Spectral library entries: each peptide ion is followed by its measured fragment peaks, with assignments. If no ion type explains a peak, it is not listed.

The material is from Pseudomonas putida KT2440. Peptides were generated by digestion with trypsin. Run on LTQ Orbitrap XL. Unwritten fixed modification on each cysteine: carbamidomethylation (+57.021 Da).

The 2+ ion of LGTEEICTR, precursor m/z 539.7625
86.097   1.00 (immonium L/I); 171.112   0.24 (b2); 175.118   0.06 (y1); 203.101   0.10 (internal TE-CO); 213.086   0.06 (internal TE-H2O); 231.097   0.03 (internal TE);
436.196   0.32 (y3); 445.706   0.11 (y7-H2O++); 474.214   0.35 (y8-H2O++); 530.757   0.08 (prec-H2O++); 549.282   0.40 (y4); 678.320   0.61 (y5);
807.359   0.34 (y6); 908.413   0.12 (y7); 965.433   0.40 (y8)
Conf.: high, 99%

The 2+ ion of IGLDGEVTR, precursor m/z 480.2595
72.081   0.22 (immonium V); 84.045   0.03 (immonium E-H2O); 86.097   1.00 (immonium L/I); 143.118   0.05 (a2); 171.112   0.07 (b2); 175.119   0.08 (y1);
561.300   0.11 (y5); 676.325   0.14 (y6); 789.407   0.01 (y7); 846.428   0.17 (y8)
Conf.: high, 99%

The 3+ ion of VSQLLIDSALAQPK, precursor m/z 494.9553
129.102   0.28 (y1-H2O); 147.112   0.18 (y1); 157.132   0.09 (internal AL-CO); 185.128   0.04 (internal AL); 199.180   0.16 (internal LL-CO); 216.096   0.15 (internal SQ);
226.155   0.04 (y2-H2O); 227.175   0.16 (internal LL); 229.117   0.15 (internal ID); 244.165   1.00 (y2); 297.155   0.04 (b3-H2O); 315.165   0.14 (b3);
355.196   0.08 (y3-NH3); 428.248   0.24 (b4); 442.265   0.15 (internal SQLL); 443.260   0.66 (y4); 541.328   0.26 (b5); 556.343   0.68 (y5);
627.379   0.18 (y6); 714.414   0.14 (y7); 829.437   0.25 (y8)
Conf.: high, 99%